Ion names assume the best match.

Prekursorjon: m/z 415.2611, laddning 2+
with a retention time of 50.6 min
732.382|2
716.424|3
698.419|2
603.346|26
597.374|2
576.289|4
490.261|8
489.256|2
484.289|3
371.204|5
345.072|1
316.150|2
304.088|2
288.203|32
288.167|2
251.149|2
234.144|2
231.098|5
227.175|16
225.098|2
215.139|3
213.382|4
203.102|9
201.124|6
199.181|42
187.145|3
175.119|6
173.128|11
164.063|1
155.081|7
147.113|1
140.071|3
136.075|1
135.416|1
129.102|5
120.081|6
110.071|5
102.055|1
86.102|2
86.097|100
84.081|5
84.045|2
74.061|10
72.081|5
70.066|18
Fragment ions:
175.119 → y1 +R
288.203 → y2 +L
490.261 → y4 +SD
603.346 → y5 +L
716.424 → y6 +L
227.175 → b2 +LL
698.419 → y6-H2O
199.181 → a2
173.128 → LS-CO internal
201.124 → LS internal
316.150 → LSD internal
86.097 → L/I immonium
Proposed peptide: LLLSDLR (prob. 0.95)
Mods: none | Explained intensity: 66% | Cleavages seen: 5 of 6 | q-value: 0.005 | Source protein: Acetyl-CoA carboxylase, carboxyltransferase component (SAMN05192540_2610, A0A1H4QLB3) | Protein positions: 14-20 | Neutral mass: 828.508 Da | Residues whose order the peaks leave open: S4-D5

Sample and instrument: The sample material stems from Maribacter sp. MAR_2009_72. Experimental condition: strain: MAR_2009_72 (DSM 29384); material: cells; medium: HaHa_100V with 0.3 g/L casamino acids; treatment: galactose; dose: 2 g/L; time: harvest at OD600 0.25. The digesting enzyme was trypsin. Instrument: Q Exactive HF (fragmentation by HCD).